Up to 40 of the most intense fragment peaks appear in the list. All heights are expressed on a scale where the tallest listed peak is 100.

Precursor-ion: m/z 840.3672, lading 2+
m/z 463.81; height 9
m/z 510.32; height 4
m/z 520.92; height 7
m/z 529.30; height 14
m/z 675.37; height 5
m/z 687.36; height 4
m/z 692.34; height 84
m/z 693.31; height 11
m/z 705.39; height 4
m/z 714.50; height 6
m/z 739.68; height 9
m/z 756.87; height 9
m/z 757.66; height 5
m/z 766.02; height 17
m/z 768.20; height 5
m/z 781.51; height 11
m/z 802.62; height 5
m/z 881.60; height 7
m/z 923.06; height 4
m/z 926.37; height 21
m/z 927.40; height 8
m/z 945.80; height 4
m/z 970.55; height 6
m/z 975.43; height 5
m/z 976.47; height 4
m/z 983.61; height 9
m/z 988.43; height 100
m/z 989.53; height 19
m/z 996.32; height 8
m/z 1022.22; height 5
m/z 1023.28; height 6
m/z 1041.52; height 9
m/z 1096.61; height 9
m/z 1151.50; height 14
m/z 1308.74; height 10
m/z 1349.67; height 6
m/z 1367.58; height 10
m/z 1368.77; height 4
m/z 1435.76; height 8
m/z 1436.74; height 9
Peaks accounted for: b5 = 529.30, b6-NH3 = 675.37, y5-H2O = 687.36, b6 = 692.34, b6 M+1 = 693.31, y5 = 705.39, b13²⁺ = 766.02, y8-H2O = 970.55, b9 = 975.43, b9 M+1 = 976.47, y8 = 988.43, y8 M+1 = 989.53, y9 = 1151.50, b12-H2O = 1349.67, b12 = 1367.58, b12 M+1 = 1368.77
Top hit: ADDKVYPGEQYTYM
Estimated confidence: very likely, 90%
Also possible: none
Error: +0.8 ppm | Share of listed intensity explained: 62% | Protein: Ceruloplasmin (CP, P00450) | Peptide ends: one end was not made by the enzyme | Order not shown by the fragments: A1-V5, P7-E9, Q10-T12

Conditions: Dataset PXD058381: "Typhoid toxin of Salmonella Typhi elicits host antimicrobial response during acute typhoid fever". Sampled organism(s): Homo sapiens. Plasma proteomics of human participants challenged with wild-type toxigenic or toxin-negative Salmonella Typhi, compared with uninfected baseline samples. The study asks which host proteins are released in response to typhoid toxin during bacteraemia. The sample: material: blood plasma, immunodepleted of 14 abundant proteins. The enzyme used for digestion was trypsin. Acquisition details: instrument LTQ Orbitrap Elite, fragmentation CID. Fragments were measured at unit resolution, so match them within 0.5 m/z.